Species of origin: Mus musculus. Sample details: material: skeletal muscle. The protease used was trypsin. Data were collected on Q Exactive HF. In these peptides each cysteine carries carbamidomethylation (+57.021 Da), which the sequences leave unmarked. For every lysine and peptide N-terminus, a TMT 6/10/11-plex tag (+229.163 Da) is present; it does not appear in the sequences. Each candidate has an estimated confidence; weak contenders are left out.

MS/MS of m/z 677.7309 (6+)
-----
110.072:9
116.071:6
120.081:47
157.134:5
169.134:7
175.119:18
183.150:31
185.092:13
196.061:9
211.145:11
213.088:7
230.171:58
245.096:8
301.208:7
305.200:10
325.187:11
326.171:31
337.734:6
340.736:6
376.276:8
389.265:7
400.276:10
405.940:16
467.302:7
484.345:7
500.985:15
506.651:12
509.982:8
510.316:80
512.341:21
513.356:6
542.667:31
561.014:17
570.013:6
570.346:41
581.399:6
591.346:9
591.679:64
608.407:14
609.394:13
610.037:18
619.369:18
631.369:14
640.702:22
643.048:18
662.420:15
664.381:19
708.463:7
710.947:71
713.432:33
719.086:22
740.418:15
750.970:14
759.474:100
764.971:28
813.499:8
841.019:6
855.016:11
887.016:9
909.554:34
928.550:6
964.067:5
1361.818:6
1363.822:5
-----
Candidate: SKPSKPSEPM[Oxidation]FALDPIDPPGKPVPLNITR [confident, 99%]
Modified residues: oxidation on M10
Mass error: +5.2 ppm
Share of listed intensity explained: 72%
Bonds covered: 15 of 28
Taxon: Mus musculus
Neutral mass: 4060.342 Da
Residues whose order the peaks leave open: S1-K2, P3-K5, P6-S7, L13-D14, P15-D17, G20-K21, P22-V23, P24-T28
Peak assignments:
mz,ion
175.119,y1
713.432,y6
909.554,y8
662.420,y10++
710.947,y11++
759.474,y12++
506.651,y12+++
337.734,b2++
608.407,b5++
405.940,b5+++
467.302,b7+++
764.971,b8++
510.316,b8+++
813.499,b9++
542.667,b9+++
887.016,b10++
591.679,b10+++
640.702,b11+++
664.381,b12+++
740.418,b14+++
183.150,internal-PI-CO
185.092,internal-PS
211.145,internal-PI
213.088,internal-DP
245.096,internal-PM[Oxidation]
325.187,internal-PLN
326.171,internal-LDP
512.341,internal-PGK
609.394,internal-PPGK
708.463,internal-PGKPV
120.081,imm F
230.171,tag ion